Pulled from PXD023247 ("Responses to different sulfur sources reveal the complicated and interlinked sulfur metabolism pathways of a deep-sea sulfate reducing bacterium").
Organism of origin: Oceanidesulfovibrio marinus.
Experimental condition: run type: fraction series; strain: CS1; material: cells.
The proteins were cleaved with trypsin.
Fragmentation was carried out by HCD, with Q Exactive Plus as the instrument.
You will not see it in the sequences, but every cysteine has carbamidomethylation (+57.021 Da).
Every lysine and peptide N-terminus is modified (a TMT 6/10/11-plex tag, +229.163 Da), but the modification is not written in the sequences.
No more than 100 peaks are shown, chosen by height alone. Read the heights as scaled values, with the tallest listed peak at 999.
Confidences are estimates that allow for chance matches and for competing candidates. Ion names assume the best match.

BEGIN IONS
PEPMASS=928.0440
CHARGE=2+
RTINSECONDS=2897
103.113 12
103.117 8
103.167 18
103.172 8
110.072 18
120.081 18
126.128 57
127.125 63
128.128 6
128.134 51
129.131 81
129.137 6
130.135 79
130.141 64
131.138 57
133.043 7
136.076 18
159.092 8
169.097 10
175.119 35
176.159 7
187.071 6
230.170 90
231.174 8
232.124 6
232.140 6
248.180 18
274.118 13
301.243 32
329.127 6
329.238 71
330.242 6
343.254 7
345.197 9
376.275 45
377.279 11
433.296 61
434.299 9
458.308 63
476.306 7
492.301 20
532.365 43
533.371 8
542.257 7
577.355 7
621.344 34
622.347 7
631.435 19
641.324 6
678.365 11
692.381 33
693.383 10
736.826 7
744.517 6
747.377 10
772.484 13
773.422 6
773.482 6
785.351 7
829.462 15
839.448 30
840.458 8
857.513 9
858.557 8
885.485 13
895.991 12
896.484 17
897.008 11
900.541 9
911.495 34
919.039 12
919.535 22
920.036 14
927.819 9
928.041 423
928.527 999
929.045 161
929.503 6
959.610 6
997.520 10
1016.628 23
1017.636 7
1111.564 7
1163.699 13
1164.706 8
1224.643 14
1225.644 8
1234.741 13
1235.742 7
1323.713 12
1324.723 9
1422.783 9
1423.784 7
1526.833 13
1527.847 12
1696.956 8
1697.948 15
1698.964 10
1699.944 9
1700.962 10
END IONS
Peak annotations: 376.275 y1 +K | 433.296 y2 +G | 532.365 y3 +V | 631.435 y4 +V | 744.517 y5 +L | 858.557 y6 +N | 959.610 y7 +T | 1016.628 y8 +G | 1163.699 y9 +F | 1234.741 y10 +A | 1526.833 y12 +YE | 329.238 b1 +V | 492.301 b2 +Y | 621.344 b3 +E | 692.381 b4 +A | 839.448 b5 +F | 997.520 b7 +GT | 1111.564 b8 +N | 1224.643 b9 +L | 1323.713 b10 +V | 1422.783 b11 +V | 301.243 a1 | 919.039 p-H2O(2+) | 928.041 p(2+) | 120.081 imm F | 136.076 imm Y | 230.170 intact tag | 126.128 reporter ion | 127.125 reporter ion | 128.128 reporter ion | 128.134 reporter ion | 129.131 reporter ion | 129.137 reporter ion | 130.135 reporter ion | 130.141 reporter ion | 131.138 reporter ion | 231.174 intact tag+i | 330.242 b1+i | 377.279 y1+i | 434.299 y2+i | 533.371 y3+i | 622.347 b3+i | 693.383 b4+i | 840.458 b5+i | 919.535 p-H2O(2+)+i | 920.036 p-H2O(2+)+2i | 1017.636 y8+i | 1164.706 y9+i | 1225.644 b9+i | 1235.742 y10+i | 1324.723 b10+i | 1423.784 b11+i | 1527.847 y12+i
Proposed peptide: VYEAFGTNLVVGK [secure]
Modified residues: only the fixed ones | Chemical formula: C81[13C]8H141N17[15N]2O23 | Monoisotopic mass: 1854.0657 Da | Precursor error: +4.2 ppm | Species: Oceanidesulfovibrio marinus | Precursor neutral mass: 1854.073 Da | Residues the ladder does not order: none